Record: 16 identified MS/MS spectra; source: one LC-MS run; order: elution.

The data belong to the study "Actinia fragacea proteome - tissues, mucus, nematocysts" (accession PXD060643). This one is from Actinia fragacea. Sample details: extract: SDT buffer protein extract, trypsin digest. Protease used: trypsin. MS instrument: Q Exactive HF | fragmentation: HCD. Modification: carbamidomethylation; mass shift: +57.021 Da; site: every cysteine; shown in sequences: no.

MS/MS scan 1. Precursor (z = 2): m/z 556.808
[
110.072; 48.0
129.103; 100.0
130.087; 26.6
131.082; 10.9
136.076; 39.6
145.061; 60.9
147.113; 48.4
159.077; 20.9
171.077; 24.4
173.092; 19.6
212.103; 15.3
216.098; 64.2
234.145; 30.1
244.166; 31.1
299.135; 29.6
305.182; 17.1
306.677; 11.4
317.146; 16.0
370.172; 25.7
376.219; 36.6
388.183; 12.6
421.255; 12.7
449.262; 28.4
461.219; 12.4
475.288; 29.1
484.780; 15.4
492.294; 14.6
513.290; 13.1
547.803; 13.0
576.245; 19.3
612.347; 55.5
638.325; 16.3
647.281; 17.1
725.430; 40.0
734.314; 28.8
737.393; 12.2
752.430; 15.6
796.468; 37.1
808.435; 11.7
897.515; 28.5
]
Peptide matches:
1. SGATALHVAASK 0.99
Matched intensity: 80%
Annotated peaks: y1+ 147.113 | y2+ 234.145 | y3+ 305.182 | y4+ 376.219 | y5+ 475.288 | y6+ 612.347 | y6++ 306.677 | y7+ 725.430 | y8+ 796.468 | y9+ 897.515 | y9++ 449.262 | y10++ 484.780 | y11++ 513.290 | b2+ 145.061 | b3+ 216.098 | b4+ 317.146 | b5+ 388.183 | b7+ 638.325 | b8+ 737.393 | b9+ 808.435 | y1-H2O+ 129.103 | y1-NH3+ 130.087 | b4-H2O+ 299.135 | b5-H2O+ 370.172 | precursor-H2O++ 547.803 | AS-CO internal 131.082 | AS internal 159.077 | AT internal 173.092 | ALHV internal 421.255 | imm(H) 110.072

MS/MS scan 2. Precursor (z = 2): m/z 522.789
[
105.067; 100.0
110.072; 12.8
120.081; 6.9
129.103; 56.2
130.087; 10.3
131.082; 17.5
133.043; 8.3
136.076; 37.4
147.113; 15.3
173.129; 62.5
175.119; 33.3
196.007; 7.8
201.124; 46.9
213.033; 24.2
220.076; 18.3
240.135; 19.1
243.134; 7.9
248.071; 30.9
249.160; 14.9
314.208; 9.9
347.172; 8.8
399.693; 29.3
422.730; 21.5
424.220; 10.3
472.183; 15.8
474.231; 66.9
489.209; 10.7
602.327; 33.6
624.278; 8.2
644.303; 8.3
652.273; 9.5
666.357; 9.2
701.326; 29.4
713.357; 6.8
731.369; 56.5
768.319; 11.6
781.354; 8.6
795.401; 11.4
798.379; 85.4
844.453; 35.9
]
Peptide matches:
1. SLIEKPSDR 0.99
Matched intensity: 37%
Annotated peaks: y1+ 175.119 | y4+ 474.231 | y5+ 602.327 | y6+ 731.369 | y7+ 844.453 | y7++ 422.730 | b2+ 201.124 | b3+ 314.208 | y6-H2O+ 713.357 | a2+ 173.129

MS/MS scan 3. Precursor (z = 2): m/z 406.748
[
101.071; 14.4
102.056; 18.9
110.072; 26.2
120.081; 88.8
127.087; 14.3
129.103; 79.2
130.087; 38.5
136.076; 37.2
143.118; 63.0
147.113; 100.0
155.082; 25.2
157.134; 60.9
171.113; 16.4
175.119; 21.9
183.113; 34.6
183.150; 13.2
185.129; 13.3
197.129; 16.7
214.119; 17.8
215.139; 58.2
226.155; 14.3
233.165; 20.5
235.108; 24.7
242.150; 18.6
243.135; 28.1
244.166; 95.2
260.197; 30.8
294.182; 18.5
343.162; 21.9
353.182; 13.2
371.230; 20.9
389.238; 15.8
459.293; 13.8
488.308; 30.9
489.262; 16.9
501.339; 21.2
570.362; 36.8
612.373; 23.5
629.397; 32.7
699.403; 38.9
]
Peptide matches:
1. IEVNLPK 0.98
Matched intensity: 41%
Annotated peaks: y1+ 147.113 | y2+ 244.166 | y5+ 570.362 | y6+ 699.403 | b2+ 243.135 | y1-H2O+ 129.103 | y1-NH3+ 130.087 | y2-H2O+ 226.155 | a2+ 215.139 | EVN internal 343.162 | imm(E) 102.056

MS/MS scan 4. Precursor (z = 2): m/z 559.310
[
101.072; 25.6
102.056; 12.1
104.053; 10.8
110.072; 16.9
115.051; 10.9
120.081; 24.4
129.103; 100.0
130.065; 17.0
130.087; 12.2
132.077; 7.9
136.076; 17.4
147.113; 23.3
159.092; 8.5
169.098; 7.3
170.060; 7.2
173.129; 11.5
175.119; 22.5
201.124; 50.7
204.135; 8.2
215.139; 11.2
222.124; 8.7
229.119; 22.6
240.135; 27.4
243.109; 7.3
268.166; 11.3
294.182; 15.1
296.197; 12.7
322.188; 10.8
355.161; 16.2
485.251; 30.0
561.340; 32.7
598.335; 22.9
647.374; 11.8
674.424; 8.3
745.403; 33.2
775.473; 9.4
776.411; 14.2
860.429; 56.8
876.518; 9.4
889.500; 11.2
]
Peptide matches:
1. DLLETQASLK 0.90
Matched intensity: 36%
Annotated peaks: y1+ 147.113 | y6+ 647.374 | y7+ 776.411 | y8+ 889.500 | b2+ 229.119 | y1-H2O+ 129.103 | y1-NH3+ 130.087 | a2+ 201.124 | imm(Q) 101.072 | imm(E) 102.056

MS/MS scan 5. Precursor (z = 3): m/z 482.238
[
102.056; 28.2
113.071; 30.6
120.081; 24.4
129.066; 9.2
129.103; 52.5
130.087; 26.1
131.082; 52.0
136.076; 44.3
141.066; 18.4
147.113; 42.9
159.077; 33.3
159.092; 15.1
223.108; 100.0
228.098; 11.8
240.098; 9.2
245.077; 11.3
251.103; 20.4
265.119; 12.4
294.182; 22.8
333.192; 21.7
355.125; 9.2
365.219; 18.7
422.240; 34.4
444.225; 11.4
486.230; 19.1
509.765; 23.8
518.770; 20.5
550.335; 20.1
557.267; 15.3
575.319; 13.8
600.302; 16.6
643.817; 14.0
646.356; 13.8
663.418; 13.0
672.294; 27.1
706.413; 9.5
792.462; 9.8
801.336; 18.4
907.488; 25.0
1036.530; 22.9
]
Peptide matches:
1. GTSYEDELKGAFK 0.99
Matched intensity: 76%
Annotated peaks: y1+ 147.113 | y2+ 294.182 | y3+ 365.219 | y4+ 422.240 | y5+ 550.335 | y6+ 663.418 | y7+ 792.462 | y8+ 907.488 | y9+ 1036.530 | y9++ 518.770 | y10++ 600.302 | y11++ 643.817 | b2+ 159.077 | y1-H2O+ 129.103 | y1-NH3+ 130.087 | y9-H2O++ 509.765 | b2-H2O+ 141.066 | b3-H2O+ 228.098 | a2+ 131.082 | GA internal 129.066 | SY-CO internal 223.108 | ED internal 245.077 | SY internal 251.103 | imm(E) 102.056 | imm(F) 120.081 | imm(Y) 136.076
Probably mixed in: DRVDADEALEWK [z=3] - y2+ 333.192 | b4+ 486.230 | b5+ 557.267 | y4+ 575.319 | y5+ 646.356 | b6+ 672.294 | b7+ 801.336

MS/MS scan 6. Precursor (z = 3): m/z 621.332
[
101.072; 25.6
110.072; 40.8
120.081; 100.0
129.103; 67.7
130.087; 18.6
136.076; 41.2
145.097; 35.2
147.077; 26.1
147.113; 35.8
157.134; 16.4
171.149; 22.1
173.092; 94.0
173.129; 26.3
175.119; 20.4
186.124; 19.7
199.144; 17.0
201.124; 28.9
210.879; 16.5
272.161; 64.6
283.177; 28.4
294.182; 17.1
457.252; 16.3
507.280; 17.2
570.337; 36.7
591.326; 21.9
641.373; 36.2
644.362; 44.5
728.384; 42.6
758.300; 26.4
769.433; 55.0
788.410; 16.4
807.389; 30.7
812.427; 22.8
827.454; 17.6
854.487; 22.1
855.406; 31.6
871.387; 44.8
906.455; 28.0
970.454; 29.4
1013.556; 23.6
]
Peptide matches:
1. RSNVLAQFSAGSPGKTEL 0.90
Matched intensity: 27%
Annotated peaks: y6+ 644.362 | y8+ 788.410 | b4+ 457.252 | b5+ 570.337 | b6+ 641.373 | b7+ 769.433 | PGK internal 283.177 | imm(Q) 101.072 | imm(F) 120.081

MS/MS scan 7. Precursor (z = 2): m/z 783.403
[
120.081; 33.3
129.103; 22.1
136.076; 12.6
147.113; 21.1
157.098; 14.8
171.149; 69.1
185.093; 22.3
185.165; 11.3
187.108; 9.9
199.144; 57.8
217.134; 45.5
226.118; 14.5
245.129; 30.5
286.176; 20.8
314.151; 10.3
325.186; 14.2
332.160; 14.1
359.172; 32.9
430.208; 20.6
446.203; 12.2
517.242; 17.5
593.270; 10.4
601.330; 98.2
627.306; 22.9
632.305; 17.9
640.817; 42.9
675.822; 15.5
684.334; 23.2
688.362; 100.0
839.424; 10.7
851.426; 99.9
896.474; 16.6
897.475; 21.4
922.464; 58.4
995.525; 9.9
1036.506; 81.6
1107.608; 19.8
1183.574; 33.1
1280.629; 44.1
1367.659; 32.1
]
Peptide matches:
1. VVSPFNAYSPSGNVK 0.99
Matched intensity: 87%
Annotated peaks: y1+ 147.113 | y6+ 601.330 | y7+ 688.362 | y8+ 851.426 | y9+ 922.464 | y10+ 1036.506 | y11+ 1183.574 | y12+ 1280.629 | y12++ 640.817 | y13+ 1367.659 | y13++ 684.334 | b2+ 199.144 | b3+ 286.176 | y1-H2O+ 129.103 | y12-NH3++ 632.305 | y13-NH3++ 675.822 | a2+ 171.149 | SP-CO internal 157.098 | SP internal 185.093 | VS internal 187.108 | PF-CO internal 217.134 | PF internal 245.129 | SPF-H2O internal 314.151 | SPF internal 332.160 | PFN internal 359.172 | PFNA internal 430.208 | SPFN internal 446.203 | PFNAY internal 593.270 | imm(F) 120.081 | imm(Y) 136.076

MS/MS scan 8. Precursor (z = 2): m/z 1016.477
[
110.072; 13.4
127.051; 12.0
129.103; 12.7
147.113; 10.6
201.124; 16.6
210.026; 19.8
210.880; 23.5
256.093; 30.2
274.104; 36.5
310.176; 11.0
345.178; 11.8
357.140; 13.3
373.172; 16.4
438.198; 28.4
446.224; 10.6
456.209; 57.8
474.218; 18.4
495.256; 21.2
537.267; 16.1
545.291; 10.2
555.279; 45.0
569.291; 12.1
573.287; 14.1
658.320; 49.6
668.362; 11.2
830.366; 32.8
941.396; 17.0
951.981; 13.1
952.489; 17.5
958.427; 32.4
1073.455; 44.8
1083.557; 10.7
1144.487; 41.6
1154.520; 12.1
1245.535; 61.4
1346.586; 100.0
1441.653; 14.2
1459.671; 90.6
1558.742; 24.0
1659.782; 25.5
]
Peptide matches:
1. GSEVTVLTTADQGDYGQYK 0.99
Matched intensity: 83%
Annotated peaks: y1+ 147.113 | y2+ 310.176 | y4+ 495.256 | y5+ 658.320 | y7+ 830.366 | y8+ 958.427 | y9+ 1073.455 | y10+ 1144.487 | y11+ 1245.535 | y12+ 1346.586 | y13+ 1459.671 | y14+ 1558.742 | y15+ 1659.782 | b3+ 274.104 | b4+ 373.172 | b5+ 474.218 | b6+ 573.287 | y1-H2O+ 129.103 | y8-NH3+ 941.396 | y13-H2O+ 1441.653 | b2-H2O+ 127.051 | b3-H2O+ 256.093 | b5-H2O+ 456.209 | b6-H2O+ 555.279 | b7-H2O+ 668.362 | a4+ 345.178 | a5+ 446.224 | a6+ 545.291 | VT internal 201.124

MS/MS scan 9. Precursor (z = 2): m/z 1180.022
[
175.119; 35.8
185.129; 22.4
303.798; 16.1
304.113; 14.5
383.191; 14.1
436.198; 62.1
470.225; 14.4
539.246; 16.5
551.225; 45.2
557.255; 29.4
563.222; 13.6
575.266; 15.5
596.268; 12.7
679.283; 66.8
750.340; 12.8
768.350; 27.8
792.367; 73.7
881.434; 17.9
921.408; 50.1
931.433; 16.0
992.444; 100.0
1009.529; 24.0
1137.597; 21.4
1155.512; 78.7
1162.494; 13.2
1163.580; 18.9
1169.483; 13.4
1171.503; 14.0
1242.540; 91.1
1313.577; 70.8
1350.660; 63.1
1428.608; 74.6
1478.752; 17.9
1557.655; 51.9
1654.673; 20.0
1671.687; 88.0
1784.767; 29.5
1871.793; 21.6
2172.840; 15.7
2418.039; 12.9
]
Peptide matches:
1. IASESSLNEDASYAELQDTCR 0.99
Matched intensity: 78%
Annotated peaks: y1+ 175.119 | y3+ 436.198 | y4+ 551.225 | y5+ 679.283 | y6+ 792.367 | y7+ 921.408 | y8+ 992.444 | y9+ 1155.512 | y10+ 1242.540 | y11+ 1313.577 | y12+ 1428.608 | y13+ 1557.655 | y14+ 1671.687 | y15+ 1784.767 | y16+ 1871.793 | b2+ 185.129 | b6+ 575.266 | b9+ 931.433 | y14-NH3+ 1654.673 | b4-H2O+ 383.191 | b5-H2O+ 470.225 | b6-H2O+ 557.255 | precursor-NH3++ 1171.503 | SES internal 304.113

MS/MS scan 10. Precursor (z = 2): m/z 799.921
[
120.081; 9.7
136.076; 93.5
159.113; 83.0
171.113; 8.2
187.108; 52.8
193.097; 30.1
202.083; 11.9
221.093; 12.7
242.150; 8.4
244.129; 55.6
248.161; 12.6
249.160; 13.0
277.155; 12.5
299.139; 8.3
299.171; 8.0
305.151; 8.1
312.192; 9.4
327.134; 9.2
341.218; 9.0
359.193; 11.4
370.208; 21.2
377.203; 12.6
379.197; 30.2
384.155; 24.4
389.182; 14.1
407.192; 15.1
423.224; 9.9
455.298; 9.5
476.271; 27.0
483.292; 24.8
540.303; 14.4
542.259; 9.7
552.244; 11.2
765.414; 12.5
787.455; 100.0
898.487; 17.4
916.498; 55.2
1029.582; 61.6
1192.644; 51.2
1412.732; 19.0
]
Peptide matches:
1. SVGYYIEPTIVETK 0.99
Matched intensity: 85%
Annotated peaks: y2+ 248.161 | y3+ 377.203 | y4+ 476.271 | y7+ 787.455 | y8+ 916.498 | y9+ 1029.582 | y10+ 1192.644 | y12+ 1412.732 | b2+ 187.108 | b3+ 244.129 | b4+ 407.192 | y3-H2O+ 359.193 | y8-H2O+ 898.487 | b4-H2O+ 389.182 | b5-H2O+ 552.244 | a2+ 159.113 | a4+ 379.197 | GY-CO internal 193.097 | GY internal 221.093 | YI-CO internal 249.160 | YI internal 277.155 | YY-CO internal 299.139 | PTI internal 312.192 | YY internal 327.134 | GYY internal 384.155 | PTIVE internal 540.303 | imm(Y) 136.076

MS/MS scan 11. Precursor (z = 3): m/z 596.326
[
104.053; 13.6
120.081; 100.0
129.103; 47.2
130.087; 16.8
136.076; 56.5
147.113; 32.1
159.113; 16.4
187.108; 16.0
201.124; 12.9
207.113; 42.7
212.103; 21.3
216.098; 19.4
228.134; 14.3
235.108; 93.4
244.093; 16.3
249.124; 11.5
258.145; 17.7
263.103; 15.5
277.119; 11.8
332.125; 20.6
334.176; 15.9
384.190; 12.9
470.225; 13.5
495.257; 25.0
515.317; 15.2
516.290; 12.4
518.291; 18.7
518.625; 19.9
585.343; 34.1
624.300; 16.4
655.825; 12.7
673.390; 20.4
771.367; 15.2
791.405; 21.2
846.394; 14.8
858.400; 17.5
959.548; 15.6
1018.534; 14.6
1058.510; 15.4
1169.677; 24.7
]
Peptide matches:
1. YAPNTAPLDIVKDIEK 0.90
Matched intensity: 45%
Annotated peaks: y1+ 147.113 | y8+ 959.548 | y10+ 1169.677 | y10++ 585.343 | y14+++ 518.291 | b2+ 235.108 | y1-H2O+ 129.103 | y1-NH3+ 130.087 | y2-H2O+ 258.145 | a2+ 207.113 | APNT internal 384.190 | imm(Y) 136.076 | y14+++ 13C 518.625

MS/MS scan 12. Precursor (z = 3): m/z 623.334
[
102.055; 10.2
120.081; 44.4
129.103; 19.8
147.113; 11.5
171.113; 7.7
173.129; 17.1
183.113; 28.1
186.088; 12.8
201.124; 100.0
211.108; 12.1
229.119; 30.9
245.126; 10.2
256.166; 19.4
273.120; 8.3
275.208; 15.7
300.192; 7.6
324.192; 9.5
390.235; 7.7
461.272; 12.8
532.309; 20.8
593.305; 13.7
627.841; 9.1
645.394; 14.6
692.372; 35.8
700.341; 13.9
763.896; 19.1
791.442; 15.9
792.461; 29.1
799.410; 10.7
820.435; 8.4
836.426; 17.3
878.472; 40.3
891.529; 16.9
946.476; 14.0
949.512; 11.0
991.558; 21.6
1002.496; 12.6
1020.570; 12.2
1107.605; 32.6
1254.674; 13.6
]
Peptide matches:
1. EVLGSGAFSEVFLAADKK 0.99
Matched intensity: 61%
Annotated peaks: y1+ 147.113 | y2+ 275.208 | y3+ 390.235 | y4+ 461.272 | y5+ 532.309 | y6+ 645.394 | y7+ 792.461 | y8+ 891.529 | y9+ 1020.570 | y10+ 1107.605 | y11+ 1254.674 | y11++ 627.841 | y15++ 763.896 | y16++ 820.435 | b2+ 229.119 | y1-H2O+ 129.103 | b2-H2O+ 211.108 | b3-H2O+ 324.192 | a1+ 102.055 | a2+ 201.124 | LG internal 171.113 | GSGA internal 273.120 | imm(F) 120.081
Probably mixed in: AAILSVVSFSPR [z=2] - b3+ 256.166 | y5+ 593.305 | y6+ 692.372 | y7+ 791.442 | y8+ 878.472 | y9+ 991.558

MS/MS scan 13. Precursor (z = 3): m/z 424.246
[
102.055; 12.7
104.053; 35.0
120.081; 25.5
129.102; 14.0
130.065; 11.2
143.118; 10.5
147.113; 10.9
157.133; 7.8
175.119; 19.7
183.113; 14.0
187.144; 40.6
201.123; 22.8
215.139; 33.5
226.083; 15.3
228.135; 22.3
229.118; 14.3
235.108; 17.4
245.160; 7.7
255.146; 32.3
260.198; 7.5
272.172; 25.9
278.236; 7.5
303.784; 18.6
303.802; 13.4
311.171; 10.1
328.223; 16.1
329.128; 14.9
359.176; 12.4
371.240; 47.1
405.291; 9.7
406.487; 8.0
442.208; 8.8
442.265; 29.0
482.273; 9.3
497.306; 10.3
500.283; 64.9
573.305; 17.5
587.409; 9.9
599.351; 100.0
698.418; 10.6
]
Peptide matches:
1. TLLNMVVEVPR 0.99
Matched intensity: 69%
Annotated peaks: y1+ 175.119 | y2+ 272.172 | y3+ 371.240 | y4+ 500.283 | y5+ 599.351 | y6+ 698.418 | b2+ 215.139 | b3+ 328.223 | b4+ 442.265 | b5+ 573.305 | y2-NH3+ 255.146 | y4-H2O+ 482.273 | a2+ 187.144 | VE-CO internal 201.123 | LN internal 228.135 | VE internal 229.118 | LNM internal 359.176 | imm(E) 102.055 | imm(M) 104.053

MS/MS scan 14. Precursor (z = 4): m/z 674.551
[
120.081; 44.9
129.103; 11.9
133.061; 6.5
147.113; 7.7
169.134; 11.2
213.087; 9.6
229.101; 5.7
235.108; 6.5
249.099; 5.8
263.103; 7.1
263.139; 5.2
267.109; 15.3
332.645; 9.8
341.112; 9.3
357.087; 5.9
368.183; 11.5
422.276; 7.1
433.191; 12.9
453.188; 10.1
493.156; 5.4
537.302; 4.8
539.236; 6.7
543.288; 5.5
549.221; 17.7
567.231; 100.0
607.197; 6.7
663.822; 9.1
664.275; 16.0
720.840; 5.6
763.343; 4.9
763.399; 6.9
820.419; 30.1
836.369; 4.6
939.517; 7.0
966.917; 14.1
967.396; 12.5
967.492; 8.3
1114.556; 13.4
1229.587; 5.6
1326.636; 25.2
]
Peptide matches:
1. EHWNPVFDDDNPDFFGPEDFKK 0.99
Matched intensity: 76%
Annotated peaks: y1+ 147.113 | y3+ 422.276 | y4+ 537.302 | y6+ 763.399 | y7+ 820.419 | y8+ 967.492 | y9+ 1114.556 | y10+ 1229.587 | y11+ 1326.636 | y11++ 663.822 | y12++ 720.840 | y16++ 966.917 | b2+ 267.109 | b3+ 453.188 | b4+ 567.231 | b5++ 332.645 | y1-H2O+ 129.103 | b2-H2O+ 249.099 | b4-H2O+ 549.221 | a4+ 539.236 | PD internal 213.087 | FD-CO internal 235.108 | FD internal 263.103 | FDDD internal 493.156 | imm(F) 120.081

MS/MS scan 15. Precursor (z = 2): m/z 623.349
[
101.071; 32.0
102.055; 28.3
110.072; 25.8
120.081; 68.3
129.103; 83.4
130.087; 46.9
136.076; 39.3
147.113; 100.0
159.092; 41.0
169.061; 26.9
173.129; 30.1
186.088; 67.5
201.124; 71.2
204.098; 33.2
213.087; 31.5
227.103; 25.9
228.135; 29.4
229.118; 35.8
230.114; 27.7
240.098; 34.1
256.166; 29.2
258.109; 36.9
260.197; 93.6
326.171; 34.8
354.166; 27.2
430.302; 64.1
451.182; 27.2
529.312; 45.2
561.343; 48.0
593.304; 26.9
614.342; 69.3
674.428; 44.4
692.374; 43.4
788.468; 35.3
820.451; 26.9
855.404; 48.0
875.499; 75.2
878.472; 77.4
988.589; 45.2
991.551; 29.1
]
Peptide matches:
1. QELSNLMGILK 0.99
Matched intensity: 59%
Annotated peaks: y1+ 147.113 | y2+ 260.197 | y4+ 430.302 | y5+ 561.343 | y6+ 674.428 | y7+ 788.468 | y8+ 875.499 | y9+ 988.589 | b2+ 258.109 | y1-H2O+ 129.103 | y1-NH3+ 130.087 | b2-H2O+ 240.098 | b3-NH3+ 354.166 | b8-H2O+ 855.404 | a1+ 101.071 | a2+ 230.114 | precursor-H2O++ 614.342 | LS-CO internal 173.129 | LS internal 201.124 | NL internal 228.135 | imm(E) 102.055

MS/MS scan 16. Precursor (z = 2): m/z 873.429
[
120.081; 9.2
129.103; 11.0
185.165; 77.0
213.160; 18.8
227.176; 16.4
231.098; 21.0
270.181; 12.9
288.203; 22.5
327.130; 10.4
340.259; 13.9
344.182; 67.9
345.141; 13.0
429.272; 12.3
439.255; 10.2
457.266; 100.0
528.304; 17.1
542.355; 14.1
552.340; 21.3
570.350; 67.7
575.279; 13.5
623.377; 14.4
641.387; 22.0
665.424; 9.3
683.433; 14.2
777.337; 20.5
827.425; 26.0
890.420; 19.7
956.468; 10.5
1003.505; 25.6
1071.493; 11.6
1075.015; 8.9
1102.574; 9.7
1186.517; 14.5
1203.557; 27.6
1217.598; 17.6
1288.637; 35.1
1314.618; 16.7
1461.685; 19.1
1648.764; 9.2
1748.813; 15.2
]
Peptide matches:
1. ESGAIADVLLSDGDDIR 0.90
Matched intensity: 21%
Annotated peaks: y2+ 288.203 | y5+ 575.279 | y7+ 777.337 | y8+ 890.420 | y9+ 1003.505 | y10+ 1102.574 | y11+ 1217.598 | y12+ 1288.637 | b4+ 345.141 | b4-H2O+ 327.130